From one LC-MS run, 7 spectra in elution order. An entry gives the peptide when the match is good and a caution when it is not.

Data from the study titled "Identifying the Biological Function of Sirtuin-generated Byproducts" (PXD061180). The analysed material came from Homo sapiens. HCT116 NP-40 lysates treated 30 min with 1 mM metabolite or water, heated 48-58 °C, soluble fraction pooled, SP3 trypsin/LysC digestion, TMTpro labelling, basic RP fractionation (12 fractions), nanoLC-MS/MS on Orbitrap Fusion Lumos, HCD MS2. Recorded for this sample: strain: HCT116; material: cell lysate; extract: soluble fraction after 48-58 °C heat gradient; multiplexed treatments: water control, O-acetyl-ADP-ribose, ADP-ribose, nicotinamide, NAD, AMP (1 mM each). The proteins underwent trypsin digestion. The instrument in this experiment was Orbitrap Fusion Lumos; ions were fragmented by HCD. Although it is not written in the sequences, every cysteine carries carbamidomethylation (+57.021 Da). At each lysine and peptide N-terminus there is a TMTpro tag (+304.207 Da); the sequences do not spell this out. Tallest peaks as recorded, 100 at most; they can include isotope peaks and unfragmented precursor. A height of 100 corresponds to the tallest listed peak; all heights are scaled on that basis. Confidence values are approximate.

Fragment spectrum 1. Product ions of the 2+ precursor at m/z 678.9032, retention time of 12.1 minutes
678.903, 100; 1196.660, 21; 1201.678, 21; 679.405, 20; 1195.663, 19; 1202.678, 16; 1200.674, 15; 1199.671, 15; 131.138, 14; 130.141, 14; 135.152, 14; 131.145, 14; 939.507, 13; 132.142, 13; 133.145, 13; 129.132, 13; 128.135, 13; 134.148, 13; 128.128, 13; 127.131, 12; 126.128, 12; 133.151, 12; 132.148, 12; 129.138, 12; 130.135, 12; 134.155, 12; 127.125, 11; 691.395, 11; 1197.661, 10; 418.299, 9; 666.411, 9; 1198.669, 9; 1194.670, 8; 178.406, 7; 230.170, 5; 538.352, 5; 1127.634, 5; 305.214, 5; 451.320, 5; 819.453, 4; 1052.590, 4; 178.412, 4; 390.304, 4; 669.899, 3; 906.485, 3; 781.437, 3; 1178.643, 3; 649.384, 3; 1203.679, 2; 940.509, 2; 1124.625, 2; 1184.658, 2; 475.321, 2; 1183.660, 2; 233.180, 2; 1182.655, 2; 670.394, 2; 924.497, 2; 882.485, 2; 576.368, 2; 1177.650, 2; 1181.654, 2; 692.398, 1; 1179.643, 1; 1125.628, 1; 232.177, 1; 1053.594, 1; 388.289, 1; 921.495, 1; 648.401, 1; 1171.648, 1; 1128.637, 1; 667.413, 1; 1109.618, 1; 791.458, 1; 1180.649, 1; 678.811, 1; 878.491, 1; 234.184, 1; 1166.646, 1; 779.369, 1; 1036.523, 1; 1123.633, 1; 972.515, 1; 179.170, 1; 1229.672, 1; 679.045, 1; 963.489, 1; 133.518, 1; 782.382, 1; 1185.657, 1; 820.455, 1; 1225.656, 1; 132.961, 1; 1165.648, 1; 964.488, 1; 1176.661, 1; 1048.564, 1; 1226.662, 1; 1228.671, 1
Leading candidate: LGTDQSK [0.99]
Molecular formula: C46[13C]14H103N11[15N]4O19
Calculated mass: 1355.7906 Da
Peptide ends: one end was not made by the enzyme
Order taken from the database: none
Interpreted peaks: 126.13: reporter ion; 127.13: reporter ion; 127.13: reporter ion; 128.13: reporter ion; 128.14: reporter ion; 129.13: reporter ion; 129.14: reporter ion; 130.14: reporter ion; 130.14: reporter ion; 131.14: reporter ion; 131.15: reporter ion; 132.14: reporter ion; 132.15: reporter ion; 133.15: reporter ion; 133.15: reporter ion; 134.15: reporter ion; 134.16: reporter ion; 135.15: reporter ion; 305.21: tag ion; 390.30: a1; 418.30: b1; 451.32: y1; 475.32: b2; 538.35: y2; 576.37: b3; 648.40: y3-H2O; 649.38: y3-NH3; 666.41: y3; 667.41: y3 isotope; 669.90: p-H2O(2+); 678.90: p(2+); 679.41: p(2+) isotope; 691.40: b4; 692.40: b4 isotope; 781.44: y4; 791.46: a5; 819.45: b5; 820.46: b5 isotope; 878.49: a6; 882.49: y5; 906.49: b6; 921.50: y6-H2O; 939.51: y6; 940.51: y6 isotope

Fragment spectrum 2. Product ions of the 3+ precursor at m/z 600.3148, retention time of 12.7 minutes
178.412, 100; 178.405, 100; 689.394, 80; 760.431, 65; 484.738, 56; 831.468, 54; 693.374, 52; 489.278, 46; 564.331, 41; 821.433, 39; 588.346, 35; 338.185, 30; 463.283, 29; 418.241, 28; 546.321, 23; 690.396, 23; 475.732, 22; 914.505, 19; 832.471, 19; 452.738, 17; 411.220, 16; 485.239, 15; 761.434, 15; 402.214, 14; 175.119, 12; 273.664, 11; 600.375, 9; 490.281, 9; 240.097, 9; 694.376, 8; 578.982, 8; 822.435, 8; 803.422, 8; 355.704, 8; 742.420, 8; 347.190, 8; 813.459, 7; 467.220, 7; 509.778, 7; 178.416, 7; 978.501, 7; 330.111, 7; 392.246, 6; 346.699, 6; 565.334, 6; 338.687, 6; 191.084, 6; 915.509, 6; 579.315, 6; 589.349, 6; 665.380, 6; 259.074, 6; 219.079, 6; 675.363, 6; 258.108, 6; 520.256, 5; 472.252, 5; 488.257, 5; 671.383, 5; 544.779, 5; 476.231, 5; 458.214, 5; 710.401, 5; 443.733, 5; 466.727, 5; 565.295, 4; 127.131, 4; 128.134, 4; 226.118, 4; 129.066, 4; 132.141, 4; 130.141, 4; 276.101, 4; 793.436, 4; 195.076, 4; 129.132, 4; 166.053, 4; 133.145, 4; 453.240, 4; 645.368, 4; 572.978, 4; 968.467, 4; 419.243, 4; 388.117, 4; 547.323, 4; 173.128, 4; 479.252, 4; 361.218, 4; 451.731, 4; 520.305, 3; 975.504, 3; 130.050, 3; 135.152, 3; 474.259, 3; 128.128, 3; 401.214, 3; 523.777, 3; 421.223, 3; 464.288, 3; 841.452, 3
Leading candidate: SATEQM[Oxidation]AATVAGSVR [0.99]
Molecular formula: C67[13C]7H128N20[15N]2O27S
Calculated mass: 1797.9216 Da
Peptide ends: one end was not made by the enzyme
Order taken from the database: S13-V14
Interpreted peaks: 127.13: reporter ion; 128.13: reporter ion; 128.13: reporter ion; 129.07: AG internal; 129.13: reporter ion; 130.14: reporter ion; 132.14: reporter ion; 133.15: reporter ion; 135.15: reporter ion; 175.12: y1; 191.08: M[Oxidation]A-CO internal; 219.08: M[Oxidation]A internal; 240.10: EQ-H2O internal; 258.11: EQ internal; 276.10: QM[Oxidation] internal; 361.22: y3; 392.25: b1; 401.21: y4-NH3; 418.24: y4; 419.24: y4 isotope; 463.28: b2; 464.29: b2 isotope; 472.25: y5-NH3; 489.28: y5; 490.28: y5 isotope; 544.78: y11-H2O(2+); 546.32: b3-H2O; 547.32: b3-H2O isotope; 564.33: b3; 565.33: b3 isotope; 578.98: p-CH4SO(3+); 579.32: p-CH4SO(3+) isotope; 588.35: y6; 589.35: y6 isotope; 665.38: a4; 671.38: y7-H2O; 675.36: b4-H2O; 689.39: y7; 690.40: y7 isotope; 693.37: b4; 694.38: b4 isotope; 742.42: y8-H2O; 760.43: y8; 761.43: y8 isotope; 793.44: a5; 803.42: b5-H2O; 813.46: y9-H2O; 821.43: b5; 822.44: b5 isotope; 831.47: y9; 832.47: y9 isotope; 914.51: y10-CH4SO; 915.51: y10-CH4SO isotope; 968.47: b6; 975.50: b7-CH4SO; 978.50: y10

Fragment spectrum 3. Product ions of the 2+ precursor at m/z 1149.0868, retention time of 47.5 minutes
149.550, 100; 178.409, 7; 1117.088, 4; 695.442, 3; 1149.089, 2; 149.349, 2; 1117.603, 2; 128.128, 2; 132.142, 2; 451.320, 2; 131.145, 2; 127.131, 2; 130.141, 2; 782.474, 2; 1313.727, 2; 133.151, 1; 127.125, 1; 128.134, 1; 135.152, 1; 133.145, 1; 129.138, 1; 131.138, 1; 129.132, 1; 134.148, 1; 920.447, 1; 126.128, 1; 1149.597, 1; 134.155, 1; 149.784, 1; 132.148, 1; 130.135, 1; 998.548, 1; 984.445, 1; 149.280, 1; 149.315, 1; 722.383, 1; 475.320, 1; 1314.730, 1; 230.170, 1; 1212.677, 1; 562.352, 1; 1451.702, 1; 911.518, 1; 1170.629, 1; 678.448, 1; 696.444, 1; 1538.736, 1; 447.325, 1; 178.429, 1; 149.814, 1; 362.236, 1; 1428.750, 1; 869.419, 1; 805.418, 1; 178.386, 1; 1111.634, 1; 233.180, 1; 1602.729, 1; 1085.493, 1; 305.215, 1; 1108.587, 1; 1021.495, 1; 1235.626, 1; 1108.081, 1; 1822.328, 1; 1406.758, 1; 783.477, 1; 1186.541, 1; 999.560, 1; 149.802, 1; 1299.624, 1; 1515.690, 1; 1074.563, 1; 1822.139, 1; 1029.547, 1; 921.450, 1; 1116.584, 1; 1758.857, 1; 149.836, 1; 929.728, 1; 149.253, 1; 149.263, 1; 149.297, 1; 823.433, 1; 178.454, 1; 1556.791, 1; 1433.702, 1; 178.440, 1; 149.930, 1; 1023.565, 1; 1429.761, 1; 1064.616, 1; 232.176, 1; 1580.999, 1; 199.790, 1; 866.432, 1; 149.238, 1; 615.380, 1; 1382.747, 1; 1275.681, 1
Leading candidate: GISCM[Oxidation]N[Deamidated]TTLSESPFK [0.85]
Molecular formula: C86[13C]14H163N19[15N]4O33S2
Calculated mass: 2296.1576 Da
Order taken from the database: P13-F14
Interpreted peaks: 126.13: reporter ion; 127.13: reporter ion; 127.13: reporter ion; 128.13: reporter ion; 128.13: reporter ion; 129.13: reporter ion; 129.14: reporter ion; 130.14: reporter ion; 130.14: reporter ion; 131.14: reporter ion; 131.15: reporter ion; 132.14: reporter ion; 132.15: reporter ion; 133.15: reporter ion; 133.15: reporter ion; 134.15: reporter ion; 134.16: reporter ion; 135.15: reporter ion; 305.22: tag ion; 362.24: b1; 447.33: a2; 451.32: y1; 475.32: b2; 562.35: b3; 695.44: y3; 696.44: y3 isotope; 722.38: b4; 782.47: y4; 783.48: y4 isotope; 805.42: b5-CH4SO; 869.42: b5; 911.52: y5; 920.45: b6-CH4SO; 921.45: b6-CH4SO isotope; 984.45: b6; 998.55: y6; 999.56: y6 isotope; 1021.50: b7-CH4SO; 1085.49: b7; 1111.63: y7; 1117.09: p-CH4SO(2+); 1149.09: p(2+); 1149.60: p(2+) isotope; 1186.54: b8; 1212.68: y8; 1235.63: b9-CH4SO; 1299.62: b9; 1313.73: y9; 1314.73: y9 isotope; 1428.75: y10; 1429.76: y10 isotope; 1451.70: b11-CH4SO; 1515.69: b11; 1538.74: b12-CH4SO; 1602.73: b12; 1758.86: y13-CH4SO

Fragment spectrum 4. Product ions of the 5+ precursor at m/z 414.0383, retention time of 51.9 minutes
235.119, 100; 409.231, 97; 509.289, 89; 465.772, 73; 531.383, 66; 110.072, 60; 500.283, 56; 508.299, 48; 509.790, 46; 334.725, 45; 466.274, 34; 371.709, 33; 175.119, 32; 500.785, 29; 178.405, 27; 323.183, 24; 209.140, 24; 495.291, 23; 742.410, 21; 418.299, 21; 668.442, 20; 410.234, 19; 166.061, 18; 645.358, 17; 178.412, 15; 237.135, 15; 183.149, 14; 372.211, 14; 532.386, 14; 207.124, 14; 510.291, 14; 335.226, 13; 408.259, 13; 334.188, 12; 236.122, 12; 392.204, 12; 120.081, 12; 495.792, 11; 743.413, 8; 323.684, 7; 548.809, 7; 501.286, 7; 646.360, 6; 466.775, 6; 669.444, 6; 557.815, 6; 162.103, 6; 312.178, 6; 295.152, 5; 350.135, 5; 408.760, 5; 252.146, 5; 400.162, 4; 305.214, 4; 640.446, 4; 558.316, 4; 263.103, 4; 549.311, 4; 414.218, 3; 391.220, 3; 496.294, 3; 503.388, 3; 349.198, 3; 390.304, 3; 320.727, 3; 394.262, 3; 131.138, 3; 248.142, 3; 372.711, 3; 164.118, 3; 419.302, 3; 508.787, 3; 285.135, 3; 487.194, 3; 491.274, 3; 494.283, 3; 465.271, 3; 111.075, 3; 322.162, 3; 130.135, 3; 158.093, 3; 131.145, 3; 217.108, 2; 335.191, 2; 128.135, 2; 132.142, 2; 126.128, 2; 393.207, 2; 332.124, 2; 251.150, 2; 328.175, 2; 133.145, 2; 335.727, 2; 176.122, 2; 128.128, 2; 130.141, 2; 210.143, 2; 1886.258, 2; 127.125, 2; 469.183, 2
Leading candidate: LLHFDSPPIPHVPHR [0.99]
Molecular formula: C91[13C]7H149N25[15N]2O22
Calculated mass: 2065.1546 Da
Peptide ends: one end was not made by the enzyme
Order taken from the database: P8-I9
Interpreted peaks: 110.07: imm H; 111.08: imm H isotope; 120.08: imm F; 126.13: reporter ion; 127.13: reporter ion; 128.13: reporter ion; 128.14: reporter ion; 130.14: reporter ion; 130.14: reporter ion; 131.14: reporter ion; 131.15: reporter ion; 132.14: reporter ion; 133.15: reporter ion; 158.09: y1-NH3; 175.12: y1; 176.12: y1 isotope; 207.12: PH-CO internal; 209.14: HV-CO internal; 210.14: HV-CO internal isotope; 235.12: PH internal; 236.12: PH internal isotope; 237.14: HV internal; 248.14: y6(3+); 251.15: LH internal; 263.10: FD internal; 285.14: HF internal; 295.15: y2-NH3; 305.21: tag ion; 312.18: y2; 323.18: y5(2+); 323.68: y5(2+) isotope; 332.12: FDS-H2O internal; 334.19: PHV internal; 334.73: b3(2+); 335.19: PHV internal isotope; 335.23: b3(2+) isotope; 335.73: b3(2+) 2nd isotope; 350.14: FDS internal; 371.71: y6(2+); 372.21: y6(2+) isotope; 372.71: y6(2+) 2nd isotope; 390.30: a1; 391.22: y3-H2O; 392.20: y3-NH3; 393.21: y3-NH3 isotope; 400.16: HFD internal; 408.26: b4(2+); 408.76: b4(2+) isotope; 409.23: y3; 410.23: y3 isotope; 418.30: b1; 419.30: b1 isotope; 465.77: b5(2+); 466.27: b5(2+) isotope; 466.78: b5(2+) 2nd isotope; 487.19: HFDS internal; 491.27: y4-NH3; 500.28: b6-H2O(2+); 500.79: b6-H2O(2+) isotope; 501.29: b6-H2O(2+) 2nd isotope; 503.39: a2; 508.30: y4; 509.29: b6(2+); 509.79: b6(2+) isotope; 510.29: b6(2+) 2nd isotope; 531.38: b2; 532.39: b2 isotope; 548.81: b7-H2O(2+); 549.31: b7-H2O(2+) isotope; 557.82: b7(2+); 558.32: b7(2+) isotope; 640.45: a3; 645.36: y5; 646.36: y5 isotope; 668.44: b3; 669.44: b3 isotope; 742.41: y6; 743.41: y6 isotope

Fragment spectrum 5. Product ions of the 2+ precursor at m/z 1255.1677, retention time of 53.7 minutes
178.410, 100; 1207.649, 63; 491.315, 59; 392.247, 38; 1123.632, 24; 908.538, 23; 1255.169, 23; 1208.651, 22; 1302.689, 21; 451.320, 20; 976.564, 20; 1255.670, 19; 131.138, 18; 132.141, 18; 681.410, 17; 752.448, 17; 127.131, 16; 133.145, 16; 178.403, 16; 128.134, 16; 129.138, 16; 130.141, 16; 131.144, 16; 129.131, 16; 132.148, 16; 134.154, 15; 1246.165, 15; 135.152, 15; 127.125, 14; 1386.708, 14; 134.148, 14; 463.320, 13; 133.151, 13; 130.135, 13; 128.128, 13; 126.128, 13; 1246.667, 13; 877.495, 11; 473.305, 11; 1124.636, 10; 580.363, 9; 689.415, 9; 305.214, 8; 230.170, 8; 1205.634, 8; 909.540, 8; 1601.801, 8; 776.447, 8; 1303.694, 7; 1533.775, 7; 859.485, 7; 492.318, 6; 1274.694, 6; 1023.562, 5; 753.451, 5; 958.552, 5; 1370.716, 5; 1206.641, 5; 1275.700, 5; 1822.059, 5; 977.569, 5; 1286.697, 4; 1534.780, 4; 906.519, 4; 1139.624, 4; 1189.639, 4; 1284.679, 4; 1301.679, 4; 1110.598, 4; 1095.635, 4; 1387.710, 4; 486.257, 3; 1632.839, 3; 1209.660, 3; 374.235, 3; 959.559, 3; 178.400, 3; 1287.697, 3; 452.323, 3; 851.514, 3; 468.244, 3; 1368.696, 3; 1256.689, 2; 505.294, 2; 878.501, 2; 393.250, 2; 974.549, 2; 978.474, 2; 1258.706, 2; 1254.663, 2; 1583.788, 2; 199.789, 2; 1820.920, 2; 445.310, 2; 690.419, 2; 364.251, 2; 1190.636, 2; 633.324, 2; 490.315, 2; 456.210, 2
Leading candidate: not identified

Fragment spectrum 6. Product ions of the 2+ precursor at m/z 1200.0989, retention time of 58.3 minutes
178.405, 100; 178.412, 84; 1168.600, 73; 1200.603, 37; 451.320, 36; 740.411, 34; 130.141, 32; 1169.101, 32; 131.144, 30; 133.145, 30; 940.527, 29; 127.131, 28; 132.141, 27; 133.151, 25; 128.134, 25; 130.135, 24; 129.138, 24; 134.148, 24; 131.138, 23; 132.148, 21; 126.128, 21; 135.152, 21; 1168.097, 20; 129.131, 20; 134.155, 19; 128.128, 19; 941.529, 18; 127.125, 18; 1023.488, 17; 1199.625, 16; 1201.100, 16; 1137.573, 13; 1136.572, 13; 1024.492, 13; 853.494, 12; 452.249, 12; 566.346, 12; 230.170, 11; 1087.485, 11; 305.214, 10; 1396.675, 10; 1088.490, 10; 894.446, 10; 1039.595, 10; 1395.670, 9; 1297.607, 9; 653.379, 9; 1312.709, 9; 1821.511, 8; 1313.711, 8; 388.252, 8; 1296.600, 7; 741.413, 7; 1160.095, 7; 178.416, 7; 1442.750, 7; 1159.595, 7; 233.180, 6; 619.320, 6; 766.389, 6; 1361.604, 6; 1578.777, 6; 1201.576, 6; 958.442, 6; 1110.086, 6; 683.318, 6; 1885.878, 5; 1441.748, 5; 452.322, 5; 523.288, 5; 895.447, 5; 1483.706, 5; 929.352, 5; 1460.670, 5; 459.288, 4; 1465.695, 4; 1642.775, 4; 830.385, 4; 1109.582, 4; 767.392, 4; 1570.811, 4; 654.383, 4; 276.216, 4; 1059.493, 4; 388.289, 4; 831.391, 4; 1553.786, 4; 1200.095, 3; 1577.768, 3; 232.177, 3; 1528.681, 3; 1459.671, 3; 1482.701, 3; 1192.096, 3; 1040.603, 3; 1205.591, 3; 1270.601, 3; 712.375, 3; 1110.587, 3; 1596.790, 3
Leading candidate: M[Oxidation]ACFQEICVSISSDK [0.99]
Molecular formula: C89[13C]14H169N21[15N]4O33S3
Calculated mass: 2398.1828 Da
Peptide ends: one end was not made by the enzyme
Order taken from the database: I7-C8
Interpreted peaks: 126.13: reporter ion; 127.13: reporter ion; 127.13: reporter ion; 128.13: reporter ion; 128.13: reporter ion; 129.13: reporter ion; 129.14: reporter ion; 130.14: reporter ion; 130.14: reporter ion; 131.14: reporter ion; 131.14: reporter ion; 132.14: reporter ion; 132.15: reporter ion; 133.15: reporter ion; 133.15: reporter ion; 134.15: reporter ion; 134.16: reporter ion; 135.15: reporter ion; 305.21: tag ion; 451.32: y1; 452.25: b1; 452.32: y1 isotope; 459.29: b2-CH4SO; 523.29: b2; 566.35: y2; 619.32: b3-CH4SO; 653.38: y3; 654.38: y3 isotope; 683.32: b3; 712.38: y10-H2O(2+); 740.41: y4; 741.41: y4 isotope; 766.39: b4-CH4SO; 767.39: b4-CH4SO isotope; 830.39: b4; 831.39: b4 isotope; 853.49: y5; 894.45: b5-CH4SO; 895.45: b5-CH4SO isotope; 940.53: y6; 941.53: y6 isotope; 958.44: b5; 1023.49: b6-CH4SO; 1024.49: b6-CH4SO isotope; 1039.60: y7; 1040.60: y7 isotope; 1059.49: a6; 1087.49: b6; 1088.49: b6 isotope; 1136.57: b7-CH4SO; 1137.57: b7-CH4SO isotope; 1168.10: p-CH4SO(2+); 1200.10: p(2+); 1296.60: b8-CH4SO; 1297.61: b8-CH4SO isotope; 1312.71: y9; 1313.71: y9 isotope; 1395.67: b9-CH4SO; 1396.68: b9-CH4SO isotope; 1441.75: y10; 1442.75: y10 isotope; 1459.67: b9; 1460.67: b9 isotope; 1482.70: b10-CH4SO; 1483.71: b10-CH4SO isotope; 1528.68: b10-H2O

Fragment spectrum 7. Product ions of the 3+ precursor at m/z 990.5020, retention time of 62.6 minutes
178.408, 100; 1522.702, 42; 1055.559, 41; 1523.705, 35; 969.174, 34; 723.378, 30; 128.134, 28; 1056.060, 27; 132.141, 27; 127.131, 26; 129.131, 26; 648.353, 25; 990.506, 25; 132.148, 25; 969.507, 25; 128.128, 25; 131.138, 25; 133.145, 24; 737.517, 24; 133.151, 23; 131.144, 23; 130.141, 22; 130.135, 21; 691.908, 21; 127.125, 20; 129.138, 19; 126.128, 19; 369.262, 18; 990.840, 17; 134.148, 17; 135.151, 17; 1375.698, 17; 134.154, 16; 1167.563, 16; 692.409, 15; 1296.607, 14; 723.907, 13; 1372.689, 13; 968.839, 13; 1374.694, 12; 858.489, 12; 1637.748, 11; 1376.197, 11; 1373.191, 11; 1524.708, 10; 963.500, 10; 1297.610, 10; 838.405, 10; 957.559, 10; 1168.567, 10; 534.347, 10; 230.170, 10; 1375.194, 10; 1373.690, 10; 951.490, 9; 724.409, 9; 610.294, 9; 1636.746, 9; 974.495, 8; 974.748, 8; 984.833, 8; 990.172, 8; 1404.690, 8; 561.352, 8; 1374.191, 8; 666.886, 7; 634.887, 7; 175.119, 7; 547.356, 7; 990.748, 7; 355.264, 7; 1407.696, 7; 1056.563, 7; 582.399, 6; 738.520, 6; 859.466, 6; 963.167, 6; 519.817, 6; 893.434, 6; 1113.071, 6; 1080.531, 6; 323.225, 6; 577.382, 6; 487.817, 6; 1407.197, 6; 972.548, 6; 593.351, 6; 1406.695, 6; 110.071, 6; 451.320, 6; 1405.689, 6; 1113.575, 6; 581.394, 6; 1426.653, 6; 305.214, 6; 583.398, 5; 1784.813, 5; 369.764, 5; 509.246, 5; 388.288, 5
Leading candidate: KPGM[Oxidation]FFNPEESELDLTYGNR picked at isotope +1 [0.70] / KPGM[Oxidation]FFN[Deamidated]PEESELDLTYGNR [0.15]
Interpreted peaks (first sequence): 126.13: reporter ion; 127.13: reporter ion; 127.13: reporter ion; 128.13: reporter ion; 128.13: reporter ion; 129.13: reporter ion; 129.14: reporter ion; 130.14: reporter ion; 130.14: reporter ion; 131.14: reporter ion; 131.14: reporter ion; 132.14: reporter ion; 132.15: reporter ion; 133.15: reporter ion; 133.15: reporter ion; 134.15: reporter ion; 134.15: reporter ion; 135.15: reporter ion; 175.12: y1; 305.21: tag ion; 369.26: b1(2+); 369.76: b1(2+) isotope; 509.25: y4; 519.82: b4(2+); 593.35: b5(2+); 610.29: y5; 666.89: b6(2+); 723.38: y6; 723.91: b7(2+); 724.41: b7(2+) isotope; 737.52: b1; 738.52: b1 isotope; 838.41: y7; 951.49: y8; 968.84: p-CH4SO(3+); 969.17: p-CH4SO(3+) isotope; 969.51: p-CH4SO(3+) 2nd isotope; 990.17: p(3+); 990.51: p(3+) isotope; 990.84: p(3+) 2nd isotope; 1080.53: y9; 1167.56: y10; 1168.57: y10 isotope; 1296.61: y11; 1297.61: y11 isotope; 1522.70: y13; 1523.71: y13 isotope; 1524.71: y13 2nd isotope; 1636.75: y14; 1637.75: y14 isotope